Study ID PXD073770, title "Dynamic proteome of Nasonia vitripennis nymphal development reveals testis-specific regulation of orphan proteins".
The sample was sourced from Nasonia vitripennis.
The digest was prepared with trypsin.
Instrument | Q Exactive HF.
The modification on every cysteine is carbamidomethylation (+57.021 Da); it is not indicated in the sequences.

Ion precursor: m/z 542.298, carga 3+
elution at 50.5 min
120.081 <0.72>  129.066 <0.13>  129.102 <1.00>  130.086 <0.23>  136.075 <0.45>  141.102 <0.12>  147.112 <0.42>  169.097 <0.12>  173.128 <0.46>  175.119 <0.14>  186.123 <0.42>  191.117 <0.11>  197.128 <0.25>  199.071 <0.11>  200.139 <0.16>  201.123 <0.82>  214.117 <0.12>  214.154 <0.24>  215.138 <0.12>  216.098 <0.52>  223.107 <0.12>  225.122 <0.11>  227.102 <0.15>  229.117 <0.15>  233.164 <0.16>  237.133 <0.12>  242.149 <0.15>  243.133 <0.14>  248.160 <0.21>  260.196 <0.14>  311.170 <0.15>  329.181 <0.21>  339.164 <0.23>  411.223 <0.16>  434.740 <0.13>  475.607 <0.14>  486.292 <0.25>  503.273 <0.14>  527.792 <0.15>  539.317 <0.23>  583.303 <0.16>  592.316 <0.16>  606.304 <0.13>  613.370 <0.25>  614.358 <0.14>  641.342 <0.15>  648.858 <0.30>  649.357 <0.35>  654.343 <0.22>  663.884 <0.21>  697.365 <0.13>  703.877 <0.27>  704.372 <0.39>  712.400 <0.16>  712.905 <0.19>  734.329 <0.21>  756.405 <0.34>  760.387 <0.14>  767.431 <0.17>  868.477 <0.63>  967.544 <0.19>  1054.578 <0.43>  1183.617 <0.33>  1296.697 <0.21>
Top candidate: LSQLESVTLDKYTK (confidence 99%)
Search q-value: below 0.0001 | Organism: Nasonia vitripennis | Observed mass: 1623.872 Da
Assignments: 129.102 = y1-H2O, 201.123 = b2, 868.477 = y7, 216.098 = SQ internal, 173.128 = a2, 136.075 = Imm-Y, 1054.578 = y9, 147.112 = y1, 704.372 = y12-NH3++, 649.357 = y11++ 13C, 756.405 = y13++, 1183.617 = y10, 648.858 = y11++, 703.877 = y12-H2O++, 197.128 = TL-H2O internal, 214.154 = QL-CO internal, 539.317 = y4, 130.086 = y1-NH3, 654.343 = y5, 248.160 = y2, 329.181 = b3, 1296.697 = y11, 967.544 = y8, 767.431 = y6, 592.316 = y10++, 411.223 = y3, 583.303 = y10-H2O++, 311.170 = b3-H2O, 229.117 = LD internal, 527.792 = y9++, 242.149 = QL internal, 243.133 = LE internal, 434.740 = y7++, 215.138 = TL internal, 225.122 = LE-H2O internal